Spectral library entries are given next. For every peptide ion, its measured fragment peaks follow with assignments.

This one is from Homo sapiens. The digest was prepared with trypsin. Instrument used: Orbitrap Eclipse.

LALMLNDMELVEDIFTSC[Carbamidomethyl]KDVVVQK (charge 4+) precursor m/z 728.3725
834.418(100.00) y14²⁺
883.952(63.23) y15²⁺
769.897(34.20) y13²⁺
1031.489(33.76) b9
940.494(32.69) y16²⁺
181.545(26.29)
1005.015(24.65) y17²⁺
655.842(23.23) y11²⁺
181.540(20.31)
1144.573(20.21) b10
712.383(13.81) y12²⁺
429.253(10.78) b4
185.128(9.45) b2
298.212(9.39) b3
374.239(8.99) y3
1163.607(8.83) y10
902.447(8.29) b8
275.171(8.22) y2
1062.560(7.97) y9
1310.675(7.97) y11
157.133(7.61) a2
1014.465(7.50) b9-NH3
582.308(7.48) y10²⁺
542.336(7.34) b5
825.413(7.32) y14-H2O²⁺
258.145(7.18) y2-NH3
918.404(6.95)
1128.551(6.83) y19²⁺ iso1
473.308(6.14) y4
531.784(6.11) y9²⁺
185.165(6.00) int. LV-CO
627.332(5.73) y16³⁺
572.790(5.24)
516.248(4.96)
490.160(4.78) int. NDME
589.637(4.45) y15³⁺
344.145(4.44) int. VED
603.244(4.44)
847.367(4.43)
213.159(4.35) int. LV
622.324(4.31)
909.787(4.29)
257.161(4.27) y2-H2O
1393.666(4.23)
229.118(4.15) int. VE
474.201(4.09) int. MLND
201.123(3.96) int. VE-CO
754.380(3.87) b7-NH3
245.132(3.85) int. LM
828.411(3.83)
996.510(3.59) y17-NH3²⁺
245.077(3.52) int. ED
217.137(3.39) int. LM-CO
1195.528(3.38)
572.376(3.33) y5
1185.068(3.28) y20²⁺
457.229(3.27) int. LVED
343.161(3.16) int. LND
1295.599(3.05)
1013.478(3.03) b9-H2O
1128.047(3.01) y19²⁺
514.342(3.00) a5
931.988(2.93) y16-NH3²⁺
587.286(2.92)
Posterior probability: 0.99

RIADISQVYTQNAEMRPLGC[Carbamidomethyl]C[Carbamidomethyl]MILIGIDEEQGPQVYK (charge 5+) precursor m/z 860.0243
691.380(100.00) y6
784.435(86.38) b7
883.504(77.83) b8
310.177(76.12) y2
1362.661(67.53) y12
1192.554(62.55) y10
634.359(40.31) y5
819.440(38.40) y7
442.255(35.30) b8²⁺
1298.108(33.37) b22²⁺
938.975(30.59) b16²⁺
948.483(30.37) y8
1046.568(27.27) b9
730.881(26.71) b13²⁺
1077.527(26.34) y9
1354.651(25.78) b23²⁺
569.343(23.63) b5
383.715(20.90) b7-H2O²⁺
574.311(19.63) b10²⁺
409.246(18.42) y3
903.435(18.10) b23³⁺
456.258(18.01) b4
1411.193(17.71) b24²⁺
523.787(16.77) b9²⁺
1475.745(16.53) y13
1305.640(15.60) y11
1232.588(15.58) b21²⁺
941.130(14.94) b24³⁺
695.363(13.56) b12²⁺
802.414(13.43) y7-NH3
897.765(13.32)
1044.045(13.17) b18²⁺
245.077(12.59) int. DE
656.376(11.83) b6
638.365(10.74) b6-H2O
738.376(10.25) y13²⁺
1053.490(10.06)
855.509(9.94) a8
913.401(9.77)
374.121(9.56) int. DEE
544.227(9.51)
935.460(9.34)
672.287(9.28)
319.686(8.89) b6-H2O²⁺
1345.646(8.75)
832.365(8.62)
969.943(8.33)
1147.617(8.23) b10
1289.601(8.21) b22-NH3²⁺
1588.830(8.07) y14
888.412(8.02)
392.721(8.01) b7²⁺
978.825(7.95) b25³⁺
681.833(7.76) y12²⁺
1138.879(7.68)
795.406(7.57) b14²⁺
1152.571(7.48) b20²⁺
865.740(7.41) b22³⁺
286.141(7.32) int. GID
399.225(7.29) int. IGID
181.544(7.25)
997.833(7.21) b26³⁺
831.869(7.17)
791.723(6.92)
Posterior probability: 0.99